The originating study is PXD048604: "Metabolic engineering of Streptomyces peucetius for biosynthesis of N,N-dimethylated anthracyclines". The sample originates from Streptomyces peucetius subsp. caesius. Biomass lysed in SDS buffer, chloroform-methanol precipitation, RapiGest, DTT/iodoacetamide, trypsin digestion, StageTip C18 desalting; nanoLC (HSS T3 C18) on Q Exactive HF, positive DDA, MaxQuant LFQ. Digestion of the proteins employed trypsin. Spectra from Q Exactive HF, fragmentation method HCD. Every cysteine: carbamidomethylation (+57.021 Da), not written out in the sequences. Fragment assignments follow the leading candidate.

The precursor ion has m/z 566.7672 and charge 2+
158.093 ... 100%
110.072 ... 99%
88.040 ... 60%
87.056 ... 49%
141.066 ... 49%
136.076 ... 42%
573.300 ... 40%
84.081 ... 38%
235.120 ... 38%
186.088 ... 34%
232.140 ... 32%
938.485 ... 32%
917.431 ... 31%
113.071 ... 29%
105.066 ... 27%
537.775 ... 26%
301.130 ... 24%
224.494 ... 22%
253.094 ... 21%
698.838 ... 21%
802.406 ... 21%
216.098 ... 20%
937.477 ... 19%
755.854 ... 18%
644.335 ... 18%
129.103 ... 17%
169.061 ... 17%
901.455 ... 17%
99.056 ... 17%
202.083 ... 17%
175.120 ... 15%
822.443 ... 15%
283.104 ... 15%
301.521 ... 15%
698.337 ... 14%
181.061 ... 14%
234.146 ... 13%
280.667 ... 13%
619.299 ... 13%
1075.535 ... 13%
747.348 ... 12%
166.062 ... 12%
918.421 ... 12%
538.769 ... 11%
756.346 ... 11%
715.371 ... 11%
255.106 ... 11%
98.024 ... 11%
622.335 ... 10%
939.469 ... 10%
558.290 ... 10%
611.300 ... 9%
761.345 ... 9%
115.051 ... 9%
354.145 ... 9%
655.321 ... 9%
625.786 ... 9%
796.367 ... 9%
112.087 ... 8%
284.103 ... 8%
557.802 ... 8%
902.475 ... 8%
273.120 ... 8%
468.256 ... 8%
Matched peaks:
ion	m/z
y1 +R	175.120
y5	573.300
y6 +A	644.335
y7 +A	715.371
y8 +S	802.406
y9 +D	917.431
b2 +SQ	216.098
y1-17	158.093
imm. D	88.040
imm. R-17	112.087
First choice: SQDSAAPETAR (99%)
Modifications: none
Molecular formula: C44H73N15O20
Monoisotopic mass: 1131.5156 Da
Intensity explained: 24%
Bond coverage: 6 of 10
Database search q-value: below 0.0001
Neutral mass: 1131.520 Da